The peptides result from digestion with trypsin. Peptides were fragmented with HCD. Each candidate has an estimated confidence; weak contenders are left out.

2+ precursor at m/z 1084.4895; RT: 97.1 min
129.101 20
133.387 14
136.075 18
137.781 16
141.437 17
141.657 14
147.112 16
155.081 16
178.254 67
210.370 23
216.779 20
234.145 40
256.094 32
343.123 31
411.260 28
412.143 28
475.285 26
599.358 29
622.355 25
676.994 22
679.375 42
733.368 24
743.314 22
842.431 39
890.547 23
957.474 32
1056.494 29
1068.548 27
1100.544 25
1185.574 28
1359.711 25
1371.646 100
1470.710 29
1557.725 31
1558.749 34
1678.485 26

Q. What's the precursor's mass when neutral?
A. By the relation M = (m/z − 1.00728) × 2, M is 2166.964 Da.

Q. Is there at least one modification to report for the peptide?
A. No modification to report.

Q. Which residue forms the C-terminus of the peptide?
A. K = lysine.

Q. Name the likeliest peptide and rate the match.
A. {"DSASSYSVGEEVDYGFGAISK": 0.99}

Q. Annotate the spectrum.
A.
| m/z | ion |
|---|---|
| 129.101 | y1-H2O+ |
| 136.075 | imm Y |
| 147.112 | y1+ |
| 234.145 | y2+ |
| 256.094 | b3-H2O+ |
| 343.123 | b4-H2O+ |
| 475.285 | y5+ |
| 622.355 | y6+ |
| 679.375 | y7+ |
| 842.431 | y8+ |
| 957.474 | y9+ |
| 1185.574 | y11+ |
| 1371.646 | y13+ |
| 1470.710 | y14+ |
| 1557.725 | y15+ |

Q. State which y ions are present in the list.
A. y1, y2, y5, y6, y7, y8, y9, y11, y13, y14 and y15.

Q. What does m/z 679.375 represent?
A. Peak m/z 679.375 -> y7+: the last 7 residues (GFGAISK), charge 1+.

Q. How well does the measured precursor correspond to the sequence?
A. The error is +2.4 ppm relative to the theoretical m/z of 1084.4869.

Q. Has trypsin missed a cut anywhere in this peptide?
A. No missed sites.